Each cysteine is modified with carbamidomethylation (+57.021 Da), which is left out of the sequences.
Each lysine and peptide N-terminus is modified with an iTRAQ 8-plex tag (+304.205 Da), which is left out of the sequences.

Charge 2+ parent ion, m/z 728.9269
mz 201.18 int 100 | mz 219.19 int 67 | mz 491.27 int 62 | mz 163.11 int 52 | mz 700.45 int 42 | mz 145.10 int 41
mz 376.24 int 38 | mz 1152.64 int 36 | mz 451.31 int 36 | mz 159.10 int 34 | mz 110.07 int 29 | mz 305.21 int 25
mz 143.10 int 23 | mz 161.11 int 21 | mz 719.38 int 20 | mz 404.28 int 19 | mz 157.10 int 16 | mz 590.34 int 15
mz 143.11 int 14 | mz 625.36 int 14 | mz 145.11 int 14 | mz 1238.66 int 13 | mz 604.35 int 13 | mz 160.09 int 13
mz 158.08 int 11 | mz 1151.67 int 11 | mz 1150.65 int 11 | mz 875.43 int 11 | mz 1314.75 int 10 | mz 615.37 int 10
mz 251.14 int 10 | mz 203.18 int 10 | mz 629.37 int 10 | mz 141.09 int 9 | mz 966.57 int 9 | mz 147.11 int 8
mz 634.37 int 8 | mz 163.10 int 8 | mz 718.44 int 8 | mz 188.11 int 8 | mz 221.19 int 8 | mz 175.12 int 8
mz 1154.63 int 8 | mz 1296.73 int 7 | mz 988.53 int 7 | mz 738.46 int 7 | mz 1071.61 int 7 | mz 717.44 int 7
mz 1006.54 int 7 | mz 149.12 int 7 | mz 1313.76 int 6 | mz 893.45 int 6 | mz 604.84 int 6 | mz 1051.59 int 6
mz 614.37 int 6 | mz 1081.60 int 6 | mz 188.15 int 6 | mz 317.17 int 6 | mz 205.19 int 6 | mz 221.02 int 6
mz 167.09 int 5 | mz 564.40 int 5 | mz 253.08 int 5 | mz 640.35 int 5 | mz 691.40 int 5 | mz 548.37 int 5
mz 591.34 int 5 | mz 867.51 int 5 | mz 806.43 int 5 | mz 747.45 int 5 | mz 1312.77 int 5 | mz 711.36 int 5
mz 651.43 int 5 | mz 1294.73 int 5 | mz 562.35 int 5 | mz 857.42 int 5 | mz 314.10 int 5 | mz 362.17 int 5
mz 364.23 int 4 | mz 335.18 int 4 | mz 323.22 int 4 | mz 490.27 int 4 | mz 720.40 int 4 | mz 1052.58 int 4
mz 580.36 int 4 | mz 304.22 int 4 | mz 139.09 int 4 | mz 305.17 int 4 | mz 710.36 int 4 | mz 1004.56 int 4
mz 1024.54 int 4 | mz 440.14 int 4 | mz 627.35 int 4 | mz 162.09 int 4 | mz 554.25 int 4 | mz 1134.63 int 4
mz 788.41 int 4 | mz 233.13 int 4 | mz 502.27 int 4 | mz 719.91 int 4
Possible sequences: {"ADVESSLK": "high, 99%"}
Monoisotopic mass: 1455.8394 Da; Precursor mass error: -0.1 ppm; Matched intensity: 21%; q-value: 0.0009; Source protein: Nesprin-1 (C7M84_000351, A0A3R7PS73); Location: 265-272; Taxon: Penaeus vannamei; Order not fixed by the main ion series: none
Annotated peaks:
491.27  b2
376.24  b1
451.31  y1
719.38  b4
590.34  b3
875.43  b6-H2O
966.57  y6
988.53  b7-H2O
738.46  y4
1006.54  b7
893.45  b6
1081.60  y7
564.40  y2
867.51  y5
806.43  b5
651.43  y3
562.35  a3
720.40  parent-NH3 2+
788.41  b5-H2O
719.91  parent-H2O 2+

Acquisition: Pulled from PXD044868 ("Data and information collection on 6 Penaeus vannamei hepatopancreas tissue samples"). Sample: Penaeus vannamei. The sample: material: hepatopancreas; treatment: white spot syndrome virus infection; time: 12 h post infection. The protease here was trypsin. The mass spectrometer used for acquisition was Q Exactive HF.